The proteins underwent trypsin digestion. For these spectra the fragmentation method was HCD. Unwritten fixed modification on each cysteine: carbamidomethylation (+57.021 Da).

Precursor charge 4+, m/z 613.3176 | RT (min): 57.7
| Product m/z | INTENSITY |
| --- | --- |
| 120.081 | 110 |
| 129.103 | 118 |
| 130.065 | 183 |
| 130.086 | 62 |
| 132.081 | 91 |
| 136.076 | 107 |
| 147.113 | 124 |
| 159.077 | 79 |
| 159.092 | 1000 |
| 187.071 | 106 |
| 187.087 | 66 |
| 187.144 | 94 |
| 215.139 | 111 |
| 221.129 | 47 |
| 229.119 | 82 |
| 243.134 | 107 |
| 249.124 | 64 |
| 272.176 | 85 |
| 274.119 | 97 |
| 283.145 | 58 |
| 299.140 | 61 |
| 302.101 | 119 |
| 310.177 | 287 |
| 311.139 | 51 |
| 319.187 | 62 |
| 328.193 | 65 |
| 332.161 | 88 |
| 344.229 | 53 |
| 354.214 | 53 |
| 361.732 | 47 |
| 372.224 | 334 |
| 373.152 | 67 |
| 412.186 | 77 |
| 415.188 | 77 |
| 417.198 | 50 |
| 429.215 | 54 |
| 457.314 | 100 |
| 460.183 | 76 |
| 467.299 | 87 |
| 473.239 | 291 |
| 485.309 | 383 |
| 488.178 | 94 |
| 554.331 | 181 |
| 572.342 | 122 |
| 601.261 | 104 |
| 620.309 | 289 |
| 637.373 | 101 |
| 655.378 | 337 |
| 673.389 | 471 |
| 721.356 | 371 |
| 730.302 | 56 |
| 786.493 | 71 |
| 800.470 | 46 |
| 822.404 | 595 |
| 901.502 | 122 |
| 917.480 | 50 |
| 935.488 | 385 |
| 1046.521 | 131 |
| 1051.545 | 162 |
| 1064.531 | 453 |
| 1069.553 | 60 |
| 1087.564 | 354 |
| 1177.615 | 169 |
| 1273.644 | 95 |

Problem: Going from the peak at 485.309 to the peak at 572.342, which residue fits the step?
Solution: They sit 87.033 apart, and that matches serine (S) (residue mass 87.032).

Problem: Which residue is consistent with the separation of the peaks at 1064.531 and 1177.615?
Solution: The residue matching the gap of 113.084 is leucine or isoleucine (L/I), residue mass 113.084.

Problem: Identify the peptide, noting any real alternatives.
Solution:
1. KGSVISTLDADWLELTTFYYK (99%)

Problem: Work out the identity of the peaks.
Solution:
| m/z | ion |
|---|---|
| 120.081 | imm F |
| 129.103 | y1-H2O |
| 130.086 | y1-NH3 |
| 136.076 | imm Y |
| 147.113 | y1 |
| 159.077 | int DA-CO |
| 159.092 | imm W |
| 187.071 | int DA |
| 187.144 | int TL-CO |
| 215.139 | int TL |
| 221.129 | int TF-CO |
| 229.119 | int LD |
| 243.134 | int LE |
| 249.124 | int TF |
| 283.145 | int FY-CO |
| 302.101 | int DAD |
| 310.177 | y2 |
| 311.139 | int FY |
| 328.193 | b7-H2O++ |
| 344.229 | a4 |
| 354.214 | b4-H2O |
| 372.224 | b4 |
| 373.152 | int ADW |
| 412.186 | int TFY |
| 417.198 | int STLD |
| 429.215 | int WLE |
| 457.314 | a5 |
| 467.299 | b5-H2O |
| 473.239 | y3 |
| 485.309 | b5 |
| 488.178 | int DADW |
| 554.331 | b6-H2O |
| 572.342 | b6 |
| 620.309 | y4 |
| 655.378 | b7-H2O |
| 673.389 | b7 |
| 721.356 | y5 |
| 822.404 | y6 |
| 901.502 | b9 |
| 917.480 | y7-H2O |
| 935.488 | y7 |
| 1046.521 | y8-H2O |
| 1064.531 | y8 |
| 1069.553 | b11-H2O |
| 1087.564 | b11 |
| 1177.615 | y9 |
| 1273.644 | b12 |

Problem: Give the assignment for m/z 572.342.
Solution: At m/z 572.342 the ion is b6, which denotes the first 6 residues (KGSVIS), charge 1+.

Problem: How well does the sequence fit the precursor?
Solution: Using the theoretical m/z of 613.3177, one obtains an error of -0.2 ppm.

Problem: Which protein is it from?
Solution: Raftlin-2 (RFTN2, Q52LD8), residues 273 to 293.